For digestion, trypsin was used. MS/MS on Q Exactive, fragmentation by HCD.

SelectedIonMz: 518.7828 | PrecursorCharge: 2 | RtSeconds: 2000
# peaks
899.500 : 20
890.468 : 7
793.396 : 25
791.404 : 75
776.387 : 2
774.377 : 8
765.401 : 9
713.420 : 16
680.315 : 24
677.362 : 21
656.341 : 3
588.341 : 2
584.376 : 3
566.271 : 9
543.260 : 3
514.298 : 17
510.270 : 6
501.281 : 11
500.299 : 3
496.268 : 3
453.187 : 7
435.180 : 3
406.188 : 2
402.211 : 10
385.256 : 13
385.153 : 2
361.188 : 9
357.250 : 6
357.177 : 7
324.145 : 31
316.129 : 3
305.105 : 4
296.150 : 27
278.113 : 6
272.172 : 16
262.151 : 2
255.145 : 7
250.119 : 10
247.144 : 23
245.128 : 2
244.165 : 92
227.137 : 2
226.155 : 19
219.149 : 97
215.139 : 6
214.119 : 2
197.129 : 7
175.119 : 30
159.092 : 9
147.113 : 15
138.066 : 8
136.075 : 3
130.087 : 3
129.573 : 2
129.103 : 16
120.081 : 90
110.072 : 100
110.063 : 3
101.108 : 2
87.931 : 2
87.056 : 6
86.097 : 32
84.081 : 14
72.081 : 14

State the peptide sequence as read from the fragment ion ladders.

From precursor m/z 518.7828 and charge 2+, the neutral mass comes to 1035.551 Da.

Start at 19.018 (water plus a proton) and follow the y series from the C-terminus:
y1 147.113: +128.095 = K
y2 244.165: +97.052 = P
y3 357.250: +113.085 = L/I
y5 584.376: +227.126 = maybe A + R, or L/I + N, or Q + V; order not shown
y6 713.420: +129.044 = E
y7 899.500: +186.080 = W
Interval from the last y ion to the full peptide (MH+): 137.06 = H

Series: b; read from: N-terminus; start: a proton (1.007):
b2 324.145: +323.138 = maybe H + W; order not shown
b3 453.187: +129.042 = E
b4 566.271: +113.084 = L/I
b5 680.315: +114.044 = N
b6 793.396: +113.081 = L/I
Final b -> MH+ less water: 225.15 = maybe K + P; order not shown

Calculated mass 1035.550 Da; matched peptide HWELNLPK. These steps cannot tell L from I.

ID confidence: confident, 99%
Assigned peaks: 84.081 -> immonium K-NH3; 86.097 -> immonium L/I; 87.056 -> immonium N; 101.108 -> immonium K; 110.072 -> immonium H; 129.103 -> y1-H2O; 130.087 -> y1-NH3; 147.113 -> y1; 159.092 -> immonium W; 226.155 -> y2-H2O; 227.137 -> y2-NH3; 244.165 -> y2; 296.150 -> a2; 316.129 -> internal-WE; 324.145 -> b2; 357.177 -> internal-ELN; 357.250 -> y3; 435.180 -> b3-H2O; 453.187 -> b3; 510.270 -> precursor-NH3 2+; 566.271 -> b4; 584.376 -> y5; 680.315 -> b5; 713.420 -> y6; 765.401 -> a6; 793.396 -> b6; 899.500 -> y7